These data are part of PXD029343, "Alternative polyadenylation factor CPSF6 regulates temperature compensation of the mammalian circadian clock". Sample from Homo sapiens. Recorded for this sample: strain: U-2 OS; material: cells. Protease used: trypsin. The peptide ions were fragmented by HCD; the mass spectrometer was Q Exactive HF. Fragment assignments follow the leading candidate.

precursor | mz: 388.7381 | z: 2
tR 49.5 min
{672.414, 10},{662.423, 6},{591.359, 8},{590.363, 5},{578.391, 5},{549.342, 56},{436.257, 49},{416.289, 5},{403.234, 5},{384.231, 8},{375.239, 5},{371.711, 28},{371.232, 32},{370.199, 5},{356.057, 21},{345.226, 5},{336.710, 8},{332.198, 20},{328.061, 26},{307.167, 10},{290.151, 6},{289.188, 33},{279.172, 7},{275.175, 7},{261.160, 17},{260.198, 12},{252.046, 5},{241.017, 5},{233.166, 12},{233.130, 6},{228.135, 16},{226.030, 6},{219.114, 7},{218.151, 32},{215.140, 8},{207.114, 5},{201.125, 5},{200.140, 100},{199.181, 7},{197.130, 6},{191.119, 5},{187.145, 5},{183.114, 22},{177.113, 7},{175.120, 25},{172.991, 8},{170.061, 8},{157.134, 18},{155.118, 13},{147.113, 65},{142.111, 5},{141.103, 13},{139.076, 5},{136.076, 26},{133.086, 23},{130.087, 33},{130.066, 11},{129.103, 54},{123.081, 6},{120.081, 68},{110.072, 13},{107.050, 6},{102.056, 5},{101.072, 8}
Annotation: 200.140 is a2; 120.081 is immonium F; 147.113 is y1; 549.342 is y5; 129.103 is y1-18; 436.257 is y4; 130.087 is y1-17; 289.188 is y3; 218.151 is y2; 332.198 is int LFA; 261.160 is int LF; 228.135 is b2; 233.166 is int LF-28; 275.175 is y5(2+); 219.114 is int FA; 662.423 is y6; 290.151 is int FAA; 403.234 is int LFAA; 201.125 is y2-17; 191.119 is int FA-28
First choice: NLLFAAK (prob. 0.99)
Modified residues: none
Formula: C37H61N9O9
Monoisotopic mass: 775.4592 Da
Precursor mass error: +3.1 ppm
Bonds covered: 6 of 6
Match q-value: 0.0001
Measured neutral mass: 775.462 Da
Order taken from the database: none